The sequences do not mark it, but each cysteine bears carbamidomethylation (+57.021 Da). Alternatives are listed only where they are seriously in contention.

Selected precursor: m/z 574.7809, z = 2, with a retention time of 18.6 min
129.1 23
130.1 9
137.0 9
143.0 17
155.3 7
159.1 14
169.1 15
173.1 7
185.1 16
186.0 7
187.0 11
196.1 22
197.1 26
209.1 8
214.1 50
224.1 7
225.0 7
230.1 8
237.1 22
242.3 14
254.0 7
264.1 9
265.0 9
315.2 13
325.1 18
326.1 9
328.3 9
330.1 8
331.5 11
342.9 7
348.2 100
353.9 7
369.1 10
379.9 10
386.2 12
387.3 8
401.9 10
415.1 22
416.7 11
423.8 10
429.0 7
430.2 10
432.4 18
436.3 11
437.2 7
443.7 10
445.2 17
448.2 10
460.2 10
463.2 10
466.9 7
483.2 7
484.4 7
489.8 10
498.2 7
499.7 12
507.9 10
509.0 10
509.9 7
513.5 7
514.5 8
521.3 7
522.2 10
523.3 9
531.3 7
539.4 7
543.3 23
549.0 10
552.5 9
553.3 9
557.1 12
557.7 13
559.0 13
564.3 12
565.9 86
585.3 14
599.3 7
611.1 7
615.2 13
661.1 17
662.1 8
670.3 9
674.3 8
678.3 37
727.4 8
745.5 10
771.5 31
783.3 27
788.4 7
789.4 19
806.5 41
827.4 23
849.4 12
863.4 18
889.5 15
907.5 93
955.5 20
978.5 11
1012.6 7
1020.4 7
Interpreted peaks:
348.2,y(2)
907.5,y(7)
565.9,parent-H2O²⁺
214.1,a(2)
806.5,y(6)
678.3,y(5)
789.4,y(6)-NH3
185.1,y(1)
242.3,b(2)
585.3,b(5)
315.2,a(3)
564.3,y(4)
463.2,y(3)
224.1,b(2)-H2O
788.4,y(6)-H2O
Call: QITQNTDYR[Label:13C(6)15N(4)]
Confidence: firm
Other candidates: none in contention
Modifications: a heavy SILAC label on R9; Elemental formula: C41[13C]6H75N11[15N]4O18; Cleavages seen: 7 of 8; Protein: Golgi apparatus protein 1 (GLG1, Q92896); Location: 925-933; Species: Homo sapiens; Precursor neutral mass: 1147.547 Da; Order taken from the database: Q1-I2

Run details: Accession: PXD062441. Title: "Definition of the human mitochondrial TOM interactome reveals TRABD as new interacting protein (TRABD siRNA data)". The origin of the sample is Homo sapiens. enzyme=trypsin. For these measurements the instrument was Orbitrap Ascend and fragmentation was done by HCD. Fragment tolerance: 0.5 m/z.